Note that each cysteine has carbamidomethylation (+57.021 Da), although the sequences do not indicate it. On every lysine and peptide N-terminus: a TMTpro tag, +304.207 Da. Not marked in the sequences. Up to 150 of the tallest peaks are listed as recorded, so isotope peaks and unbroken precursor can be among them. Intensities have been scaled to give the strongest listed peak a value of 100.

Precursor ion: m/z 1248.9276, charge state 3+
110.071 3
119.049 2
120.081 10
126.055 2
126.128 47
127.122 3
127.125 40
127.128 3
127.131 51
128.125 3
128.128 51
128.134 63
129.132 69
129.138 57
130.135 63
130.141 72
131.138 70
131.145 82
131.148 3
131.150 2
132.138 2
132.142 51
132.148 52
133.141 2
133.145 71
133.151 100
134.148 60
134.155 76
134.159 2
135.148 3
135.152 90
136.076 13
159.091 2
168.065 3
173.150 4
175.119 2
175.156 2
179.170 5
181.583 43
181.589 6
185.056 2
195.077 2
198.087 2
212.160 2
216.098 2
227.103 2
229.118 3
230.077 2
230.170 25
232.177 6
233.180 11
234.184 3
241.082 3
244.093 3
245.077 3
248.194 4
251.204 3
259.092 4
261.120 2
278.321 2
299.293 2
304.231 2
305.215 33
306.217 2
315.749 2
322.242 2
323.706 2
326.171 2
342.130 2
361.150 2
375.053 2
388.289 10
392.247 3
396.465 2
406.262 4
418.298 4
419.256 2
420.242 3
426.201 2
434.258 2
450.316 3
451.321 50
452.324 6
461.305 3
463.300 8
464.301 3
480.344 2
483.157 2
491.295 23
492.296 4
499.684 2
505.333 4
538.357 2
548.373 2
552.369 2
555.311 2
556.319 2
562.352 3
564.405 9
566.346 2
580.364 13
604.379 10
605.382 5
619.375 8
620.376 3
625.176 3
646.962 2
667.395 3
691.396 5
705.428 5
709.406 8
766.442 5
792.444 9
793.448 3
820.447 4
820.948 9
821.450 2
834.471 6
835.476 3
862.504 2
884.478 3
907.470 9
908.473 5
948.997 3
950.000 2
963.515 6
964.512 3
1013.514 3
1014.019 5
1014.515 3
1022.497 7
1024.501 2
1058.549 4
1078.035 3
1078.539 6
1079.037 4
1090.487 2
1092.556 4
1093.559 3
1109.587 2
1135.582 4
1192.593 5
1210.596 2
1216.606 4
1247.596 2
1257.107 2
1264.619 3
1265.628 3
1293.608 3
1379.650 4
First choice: WLTEEEKDQEEEIDELDDT[Phospho]EEK
Certainty: 99%
Chemical formula: C139[13C]21H250N29[15N]6O64P
Monoisotopic mass: 3743.7648 Da
Precursor mass error: -1.0 ppm
Intensity explained: 82%
From protein: Uncharacterized protein PF3D7_1120000 (PF11_0207, Q8IIG7)
Protein's organism: Plasmodium falciparum
Assigned peaks: reporter ion = 126.13, reporter ion = 127.12, reporter ion = 127.13, reporter ion = 127.13, reporter ion = 127.13, reporter ion = 128.13, reporter ion = 128.13, reporter ion = 128.13, reporter ion = 129.13, reporter ion = 129.14, reporter ion = 130.14, reporter ion = 130.14, reporter ion = 131.14, reporter ion = 131.15, reporter ion = 131.15, reporter ion = 131.15, reporter ion = 132.14, reporter ion = 132.14, reporter ion = 132.15, reporter ion = 133.14, reporter ion = 133.15, reporter ion = 133.15, reporter ion = 134.15, reporter ion = 134.16, reporter ion = 134.16, reporter ion = 135.15, reporter ion = 135.15, imm. W = 159.09, intact tag = 305.22, intact tag M+1 = 306.22, y1 = 451.32, y1 M+1 = 452.32, a1 = 463.30, a1 M+1 = 464.30, b1 = 491.30, b1 M+1 = 492.30, y2-H2O = 562.35, y2 = 580.36, b2 = 604.38, b2 M+1 = 605.38, y3-H2O = 691.40, b3 = 705.43, y3 = 709.41, y4-H3PO4 = 792.44, y4-H3PO4 M+1 = 793.45, b8++ = 820.45, b4 = 834.47, b4 M+1 = 835.48, b9++ = 884.48, y5-H3PO4 = 907.47, y5-H3PO4 M+1 = 908.47, b10++ = 949.00, b5 = 963.52, b5 M+1 = 964.51, b11++ = 1013.51, b11++ M+1 = 1014.02, b11++ M+2 = 1014.52, y6-H3PO4 = 1022.50, b12++ = 1078.04, b12++ M+1 = 1078.54, b12++ M+2 = 1079.04, b6 = 1092.56, b6 M+1 = 1093.56, y7-H3PO4 = 1135.58, y8-H3PO4 = 1264.62, y8-H3PO4 M+1 = 1265.63, y9-H3PO4 = 1379.65

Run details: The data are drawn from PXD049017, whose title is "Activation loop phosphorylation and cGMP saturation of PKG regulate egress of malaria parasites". Source organism: Plasmodium falciparum 3D7. Conditions of this sample: strain: 3D7; material: schizonts; treatment: compound 2 for 2 h then washout for 15 min; extract: phosphopeptides (SMOAC TiO2 and Fe-NTA), high pH reversed-phase fraction; tmt mix: PKG-GFP control, pkg T695A and pkg T695E lines (rapamycin treated), 3 biological x 2 technical replicates; fraction: 4. The enzyme used for digestion was trypsin. The fragmentation method was HCD, and the measurements were made on Orbitrap Eclipse.